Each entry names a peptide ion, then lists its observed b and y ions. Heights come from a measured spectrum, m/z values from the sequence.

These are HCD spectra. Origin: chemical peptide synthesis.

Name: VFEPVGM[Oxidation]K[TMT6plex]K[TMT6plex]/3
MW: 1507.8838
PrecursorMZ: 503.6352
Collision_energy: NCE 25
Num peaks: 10
247.144 260 b2+
367.270 50 y2++
376.187 90 b3+
376.276 40 y1+
440.788 30 y3++
469.299 210 y4++
518.833 70 y5++
567.359 999 y6++
631.881 350 y7++
705.415 60 y8++

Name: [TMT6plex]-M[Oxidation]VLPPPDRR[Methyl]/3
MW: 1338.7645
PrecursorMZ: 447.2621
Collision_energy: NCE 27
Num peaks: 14
173.121 999 y2++
189.135 230 y1+
327.688 80 y5++
345.236 150 y2+
376.214 669 y6++
377.206 140 b1+
476.274 579 b2+
482.290 100 y8++
557.315 370 y4+
576.326 60 b8++
589.358 709 b3+
654.368 330 y5+
751.421 130 y6+
995.543 130 b7+

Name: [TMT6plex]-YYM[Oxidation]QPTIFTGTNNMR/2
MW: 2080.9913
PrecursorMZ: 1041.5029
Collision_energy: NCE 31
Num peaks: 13
175.119 200 y1+
393.234 999 b1+
556.297 599 b2+
692.314 200 y6+
703.332 300 b3+
793.362 200 y7+
831.391 400 b4+
940.431 300 y8+
1029.491 100 b6+
1053.515 200 y9+
1142.575 100 b7+
1251.615 799 y11+
1379.674 100 y12+

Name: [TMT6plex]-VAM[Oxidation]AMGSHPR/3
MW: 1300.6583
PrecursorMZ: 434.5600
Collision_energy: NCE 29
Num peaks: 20
175.119 50 y1+
205.119 40 y3++
248.635 40 y4++
272.172 230 y2+
277.146 100 y5++
329.239 130 b1+
342.666 110 y6++
378.185 30 y7++
400.276 330 b2+
409.231 110 y3+
496.263 130 y4+
515.754 20 b8++
547.311 320 b3+
553.284 999 y5+
618.348 539 b4+
684.325 190 y6+
749.389 20 b5+
755.362 90 y7+
806.410 20 b6+
893.442 30 b7+

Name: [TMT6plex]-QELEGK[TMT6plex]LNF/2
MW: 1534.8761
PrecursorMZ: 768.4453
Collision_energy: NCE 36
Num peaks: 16
166.086 10 y1+
280.129 20 y2+
358.229 679 b1+
487.271 999 b2+
572.342 839 b6++
600.355 470 b3+
628.884 440 b7++
685.906 739 b8++
729.398 709 b4+
750.471 120 y4+
786.419 240 b5+
807.493 579 y5+
936.535 310 y6+
1049.619 300 y7+
1143.677 40 b6+
1178.662 310 y8+